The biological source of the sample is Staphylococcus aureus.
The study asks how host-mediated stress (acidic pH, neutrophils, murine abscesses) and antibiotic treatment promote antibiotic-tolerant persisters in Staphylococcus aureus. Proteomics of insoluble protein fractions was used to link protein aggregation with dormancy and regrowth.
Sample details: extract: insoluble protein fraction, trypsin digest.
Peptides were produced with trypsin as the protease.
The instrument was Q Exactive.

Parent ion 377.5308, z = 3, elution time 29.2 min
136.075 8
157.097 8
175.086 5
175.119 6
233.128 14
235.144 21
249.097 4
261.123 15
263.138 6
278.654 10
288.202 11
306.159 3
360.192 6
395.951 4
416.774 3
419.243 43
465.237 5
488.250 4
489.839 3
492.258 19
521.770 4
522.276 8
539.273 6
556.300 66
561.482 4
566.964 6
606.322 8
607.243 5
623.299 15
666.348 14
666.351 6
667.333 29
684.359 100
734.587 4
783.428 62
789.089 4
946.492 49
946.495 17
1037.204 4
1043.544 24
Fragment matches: 175.119 is y1, 288.202 is y2, 419.243 is y3, 556.300 is y4, 278.654 is y4++, 684.359 is y5, 783.428 is y6, 946.492 is y7, 1043.544 is y8, 522.276 is y8++, 539.273 is y4-NH3, 667.333 is y5-NH3, 465.237 is y7-NH3++, 157.097 is a2, 233.128 is int. PY-CO, 235.144 is int. YV-CO, 261.123 is int. PY, 263.138 is int. YV, 360.192 is int. PYV, 488.250 is int. PYVQ, 136.075 is imm(Y)
Top hit: SPYVQHMLR
Confidence: 99%
PTMs: none; Molecular formula: C50H79N15O13S; Theoretical neutral mass: 1129.5702 Da; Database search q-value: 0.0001; Source protein: Putative NAD(P)H nitroreductase SAV2523 (SAV2523, Q99RB2); Position in protein: 95-103; Protein's organism: Staphylococcus aureus; Measured neutral mass: 1129.571 Da